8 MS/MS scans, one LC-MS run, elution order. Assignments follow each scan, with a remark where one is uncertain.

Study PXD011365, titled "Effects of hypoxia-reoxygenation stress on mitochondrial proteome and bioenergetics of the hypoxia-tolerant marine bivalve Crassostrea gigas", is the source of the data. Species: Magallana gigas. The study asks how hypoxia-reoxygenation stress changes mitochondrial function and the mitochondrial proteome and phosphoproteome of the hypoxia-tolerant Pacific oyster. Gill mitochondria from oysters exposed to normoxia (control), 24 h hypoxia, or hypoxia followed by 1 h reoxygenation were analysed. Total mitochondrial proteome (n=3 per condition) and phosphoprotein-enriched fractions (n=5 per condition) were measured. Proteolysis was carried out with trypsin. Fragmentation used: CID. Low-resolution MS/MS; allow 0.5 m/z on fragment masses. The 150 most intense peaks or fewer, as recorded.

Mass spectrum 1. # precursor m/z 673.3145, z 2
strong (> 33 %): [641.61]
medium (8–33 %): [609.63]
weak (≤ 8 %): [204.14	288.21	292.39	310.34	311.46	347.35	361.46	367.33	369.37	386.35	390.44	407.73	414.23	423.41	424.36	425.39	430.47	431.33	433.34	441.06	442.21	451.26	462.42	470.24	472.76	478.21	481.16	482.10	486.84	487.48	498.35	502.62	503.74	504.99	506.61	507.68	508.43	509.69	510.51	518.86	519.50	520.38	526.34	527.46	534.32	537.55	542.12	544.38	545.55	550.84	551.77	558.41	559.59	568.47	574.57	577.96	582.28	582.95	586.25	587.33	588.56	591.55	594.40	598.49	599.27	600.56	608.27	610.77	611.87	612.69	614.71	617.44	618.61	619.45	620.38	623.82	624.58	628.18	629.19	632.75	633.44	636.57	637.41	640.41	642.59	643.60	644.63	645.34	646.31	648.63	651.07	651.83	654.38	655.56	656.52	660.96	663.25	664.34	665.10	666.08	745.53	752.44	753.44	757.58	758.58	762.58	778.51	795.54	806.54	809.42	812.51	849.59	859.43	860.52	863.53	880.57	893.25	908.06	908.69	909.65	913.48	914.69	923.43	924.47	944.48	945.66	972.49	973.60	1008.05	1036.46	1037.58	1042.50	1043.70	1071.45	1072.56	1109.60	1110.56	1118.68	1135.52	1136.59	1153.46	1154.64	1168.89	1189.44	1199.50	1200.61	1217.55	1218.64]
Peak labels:
1036.46: b9
1037.58: b9 13C
Peptide call: RM(+15.99)ETM(+15.99)AGNLYK, 90%
Measured neutral mass: 1344.614 Da

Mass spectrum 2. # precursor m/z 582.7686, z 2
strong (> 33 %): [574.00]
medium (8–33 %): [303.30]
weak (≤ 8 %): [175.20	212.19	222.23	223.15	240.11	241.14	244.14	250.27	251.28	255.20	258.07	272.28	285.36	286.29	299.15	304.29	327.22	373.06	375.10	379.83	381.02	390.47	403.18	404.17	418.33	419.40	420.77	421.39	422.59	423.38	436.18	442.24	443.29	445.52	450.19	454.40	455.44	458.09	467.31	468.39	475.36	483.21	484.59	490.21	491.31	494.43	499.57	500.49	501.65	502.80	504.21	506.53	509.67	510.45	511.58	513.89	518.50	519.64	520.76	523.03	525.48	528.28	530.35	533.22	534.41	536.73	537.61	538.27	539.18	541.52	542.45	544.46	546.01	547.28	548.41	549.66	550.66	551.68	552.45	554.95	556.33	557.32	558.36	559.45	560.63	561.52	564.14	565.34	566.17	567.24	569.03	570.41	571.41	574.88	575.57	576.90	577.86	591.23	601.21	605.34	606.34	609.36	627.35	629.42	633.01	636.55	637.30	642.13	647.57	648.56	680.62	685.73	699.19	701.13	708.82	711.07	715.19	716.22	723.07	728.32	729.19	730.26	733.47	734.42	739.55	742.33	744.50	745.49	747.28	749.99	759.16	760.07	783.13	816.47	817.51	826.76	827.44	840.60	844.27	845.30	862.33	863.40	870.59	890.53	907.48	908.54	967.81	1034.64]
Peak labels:
303.30: y2
403.18: b3-H2O
518.50: y7(2+)
566.17: b4-H2O
567.24: b4-H2O 13C
574.00: prec-H2O(2+)
744.50: y5
745.49: y5 13C
862.33: b6
863.40: b6 13C
907.48: y6
908.54: y6 13C
Peptide call: EQYYYDKR, 95%
Measured neutral mass: 1163.523 Da

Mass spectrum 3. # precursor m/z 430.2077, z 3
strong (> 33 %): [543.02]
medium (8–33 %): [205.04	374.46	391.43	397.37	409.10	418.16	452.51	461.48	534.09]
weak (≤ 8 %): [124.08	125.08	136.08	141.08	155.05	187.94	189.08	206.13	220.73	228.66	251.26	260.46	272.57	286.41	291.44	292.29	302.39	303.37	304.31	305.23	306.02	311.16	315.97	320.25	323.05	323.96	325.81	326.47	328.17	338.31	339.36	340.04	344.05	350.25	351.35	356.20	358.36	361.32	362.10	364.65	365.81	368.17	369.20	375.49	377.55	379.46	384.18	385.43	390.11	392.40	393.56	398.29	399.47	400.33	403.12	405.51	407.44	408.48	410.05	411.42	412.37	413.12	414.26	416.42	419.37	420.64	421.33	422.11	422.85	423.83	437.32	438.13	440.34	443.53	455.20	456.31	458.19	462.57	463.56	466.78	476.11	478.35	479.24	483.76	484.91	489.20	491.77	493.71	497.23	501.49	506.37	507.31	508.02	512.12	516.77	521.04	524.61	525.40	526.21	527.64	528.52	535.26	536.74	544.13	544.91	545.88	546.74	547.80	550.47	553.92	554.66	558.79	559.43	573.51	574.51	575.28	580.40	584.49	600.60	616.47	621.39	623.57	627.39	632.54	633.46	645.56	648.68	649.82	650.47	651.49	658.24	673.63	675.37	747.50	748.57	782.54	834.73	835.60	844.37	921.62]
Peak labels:
205.04: b2
368.17: b3
369.20: b3 13C
374.46: y7(2+)
409.10: y8-H2O(2+) or y8-NH3(2+)
411.42: y11(3+)
418.16: y8(2+)
452.51: y9-H2O(2+)
461.48: y9(2+)
534.09: y10-H2O(2+)
543.02: y10(2+)
Peptide call: GM(+15.99)YSSPPIHGAR, 90%
Measured neutral mass: 1287.601 Da

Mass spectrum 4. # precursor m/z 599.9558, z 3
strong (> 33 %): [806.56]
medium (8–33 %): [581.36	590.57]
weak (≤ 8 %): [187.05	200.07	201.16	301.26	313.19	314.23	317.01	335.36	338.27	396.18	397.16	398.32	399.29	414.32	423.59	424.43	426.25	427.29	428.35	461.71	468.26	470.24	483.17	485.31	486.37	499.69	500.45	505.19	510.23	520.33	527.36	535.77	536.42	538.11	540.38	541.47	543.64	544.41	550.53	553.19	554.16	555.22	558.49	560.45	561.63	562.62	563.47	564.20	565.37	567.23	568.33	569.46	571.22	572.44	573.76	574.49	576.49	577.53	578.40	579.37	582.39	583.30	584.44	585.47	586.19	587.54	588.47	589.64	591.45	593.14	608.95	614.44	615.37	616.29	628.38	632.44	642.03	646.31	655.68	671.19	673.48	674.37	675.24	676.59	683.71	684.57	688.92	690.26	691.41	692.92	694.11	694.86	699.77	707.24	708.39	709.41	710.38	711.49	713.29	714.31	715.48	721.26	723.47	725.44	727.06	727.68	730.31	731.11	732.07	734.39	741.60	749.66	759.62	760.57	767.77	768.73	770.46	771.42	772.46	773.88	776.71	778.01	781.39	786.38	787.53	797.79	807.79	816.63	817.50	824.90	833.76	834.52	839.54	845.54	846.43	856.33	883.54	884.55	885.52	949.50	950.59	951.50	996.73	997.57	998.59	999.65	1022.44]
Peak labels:
571.22: y15(3+)
692.92: y11(2+)
806.56: y14(2+)
Peptide call: SVGGLESEEDYPYKPK, 90%
Measured neutral mass: 1796.846 Da

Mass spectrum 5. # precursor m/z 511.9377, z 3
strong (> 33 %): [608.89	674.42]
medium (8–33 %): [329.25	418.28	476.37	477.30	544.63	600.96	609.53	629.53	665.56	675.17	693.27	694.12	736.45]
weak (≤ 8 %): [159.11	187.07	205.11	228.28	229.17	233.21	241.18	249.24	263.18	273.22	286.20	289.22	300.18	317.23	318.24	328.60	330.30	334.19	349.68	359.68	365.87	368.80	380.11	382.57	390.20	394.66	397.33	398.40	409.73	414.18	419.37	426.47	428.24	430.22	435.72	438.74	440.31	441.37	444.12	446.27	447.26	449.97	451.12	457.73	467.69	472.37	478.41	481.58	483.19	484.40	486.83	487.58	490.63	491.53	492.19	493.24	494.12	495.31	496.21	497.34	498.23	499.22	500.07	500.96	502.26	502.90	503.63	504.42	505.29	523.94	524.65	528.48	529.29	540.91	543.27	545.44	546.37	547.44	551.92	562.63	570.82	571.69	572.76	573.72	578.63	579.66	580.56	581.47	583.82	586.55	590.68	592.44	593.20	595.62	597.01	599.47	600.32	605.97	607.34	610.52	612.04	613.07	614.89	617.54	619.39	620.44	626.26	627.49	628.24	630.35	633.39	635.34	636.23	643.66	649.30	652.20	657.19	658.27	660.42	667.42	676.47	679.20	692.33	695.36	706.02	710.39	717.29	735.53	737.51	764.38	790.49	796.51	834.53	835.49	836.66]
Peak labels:
205.11: b2
418.28: a5
438.74: y7(2+)
495.31: y8(2+)
544.63: y9(2+)
608.89: y11(2+)
665.56: y12(2+)
694.12: y13(2+)
Peptide call: FGIGAVIQDKDQSR, 99%
Measured neutral mass: 1532.791 Da

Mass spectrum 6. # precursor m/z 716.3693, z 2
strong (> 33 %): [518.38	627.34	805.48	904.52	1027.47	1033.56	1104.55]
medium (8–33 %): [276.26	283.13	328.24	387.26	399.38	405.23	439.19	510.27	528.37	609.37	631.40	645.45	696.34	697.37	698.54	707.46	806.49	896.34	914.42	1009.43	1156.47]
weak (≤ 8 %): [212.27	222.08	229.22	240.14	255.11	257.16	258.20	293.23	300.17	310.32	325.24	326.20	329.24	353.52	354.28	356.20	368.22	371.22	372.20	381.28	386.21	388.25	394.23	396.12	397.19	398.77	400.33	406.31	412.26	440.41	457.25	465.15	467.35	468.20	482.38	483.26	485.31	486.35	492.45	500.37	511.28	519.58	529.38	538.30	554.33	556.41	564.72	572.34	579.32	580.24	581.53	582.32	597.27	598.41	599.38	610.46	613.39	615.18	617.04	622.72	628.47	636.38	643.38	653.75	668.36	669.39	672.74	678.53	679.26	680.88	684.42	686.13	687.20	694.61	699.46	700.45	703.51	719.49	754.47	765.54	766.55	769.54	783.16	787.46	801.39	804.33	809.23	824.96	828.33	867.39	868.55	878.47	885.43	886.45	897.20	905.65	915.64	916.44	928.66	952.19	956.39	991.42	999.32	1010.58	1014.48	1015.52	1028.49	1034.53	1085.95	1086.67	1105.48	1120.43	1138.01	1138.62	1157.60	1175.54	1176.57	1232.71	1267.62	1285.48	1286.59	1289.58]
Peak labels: nothing assigned
Peptide call: unidentified
Measured neutral mass: 1430.724 Da

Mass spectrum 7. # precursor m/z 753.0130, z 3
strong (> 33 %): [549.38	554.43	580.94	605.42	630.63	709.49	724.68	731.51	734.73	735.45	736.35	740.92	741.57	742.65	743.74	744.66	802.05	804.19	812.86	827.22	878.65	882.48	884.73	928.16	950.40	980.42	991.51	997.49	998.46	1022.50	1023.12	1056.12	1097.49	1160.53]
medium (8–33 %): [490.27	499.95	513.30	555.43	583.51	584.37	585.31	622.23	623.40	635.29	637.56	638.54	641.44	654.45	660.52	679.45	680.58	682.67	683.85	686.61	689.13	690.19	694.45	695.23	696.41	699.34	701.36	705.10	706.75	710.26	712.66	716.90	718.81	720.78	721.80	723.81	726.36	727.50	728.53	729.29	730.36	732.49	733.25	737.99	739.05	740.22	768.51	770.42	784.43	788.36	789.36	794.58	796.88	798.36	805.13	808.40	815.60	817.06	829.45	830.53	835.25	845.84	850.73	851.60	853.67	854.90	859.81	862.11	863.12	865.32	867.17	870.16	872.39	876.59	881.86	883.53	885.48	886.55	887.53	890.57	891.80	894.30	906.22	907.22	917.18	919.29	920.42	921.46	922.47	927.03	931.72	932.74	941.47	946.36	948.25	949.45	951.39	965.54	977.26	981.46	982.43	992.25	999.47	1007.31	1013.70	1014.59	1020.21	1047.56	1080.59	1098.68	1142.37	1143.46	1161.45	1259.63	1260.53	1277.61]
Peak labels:
490.27: y4
513.30: b5
549.38: b11(2+)
605.42: y5
630.63: y10(2+) or b12(2+)
741.57: b7
742.65: b7 13C
768.51: y6
815.60: y14(2+)
827.22: b15(2+)
882.48: y7
884.73: b16(2+)
885.48: b9
965.54: y17(2+)
991.51: b18(2+)
997.49: y8
998.46: b10
999.47: b10 13C
1022.50: y18(2+)
1056.12: b19(2+)
1097.49: b11
1098.68: b11 13C
1160.53: y9
1161.45: y9 13C
1259.63: y10
Peptide call: NVNGQDISGIVYDNYDDVEK, 99%
Measured neutral mass: 2256.017 Da

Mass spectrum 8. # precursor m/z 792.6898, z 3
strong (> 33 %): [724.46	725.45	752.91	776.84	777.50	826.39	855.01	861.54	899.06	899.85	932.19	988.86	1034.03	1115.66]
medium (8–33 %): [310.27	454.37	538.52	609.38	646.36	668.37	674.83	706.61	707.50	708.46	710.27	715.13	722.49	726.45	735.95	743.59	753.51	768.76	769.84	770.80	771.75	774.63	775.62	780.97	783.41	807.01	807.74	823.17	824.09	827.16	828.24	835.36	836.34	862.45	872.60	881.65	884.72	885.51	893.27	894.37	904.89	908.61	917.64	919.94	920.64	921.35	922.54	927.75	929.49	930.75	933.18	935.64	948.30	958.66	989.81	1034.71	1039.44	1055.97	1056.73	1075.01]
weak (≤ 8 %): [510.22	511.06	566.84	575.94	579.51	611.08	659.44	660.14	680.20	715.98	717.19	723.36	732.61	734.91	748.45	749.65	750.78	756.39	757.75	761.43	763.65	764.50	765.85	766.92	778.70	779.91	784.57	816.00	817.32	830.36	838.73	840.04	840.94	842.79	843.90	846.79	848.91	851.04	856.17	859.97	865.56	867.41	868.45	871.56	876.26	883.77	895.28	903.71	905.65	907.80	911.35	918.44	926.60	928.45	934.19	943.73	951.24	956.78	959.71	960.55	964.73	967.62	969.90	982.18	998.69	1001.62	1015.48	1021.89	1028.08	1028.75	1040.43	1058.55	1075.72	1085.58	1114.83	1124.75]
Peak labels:
310.27: y2
646.36: b10(2+)
668.37: y5
674.83: b11(2+)
724.46: b12(2+)
752.91: b13(2+)
826.39: b14(2+)
855.01: b15(2+)
872.60: y7
921.35: b7
922.54: b7 13C
929.49: y8
1034.03: b18(2+)
1085.58: y10
1115.66: b19(2+)
Peptide call: M(+15.99)RDEEDEIWAGVGFGPNFYK, 99%
Measured neutral mass: 2375.048 Da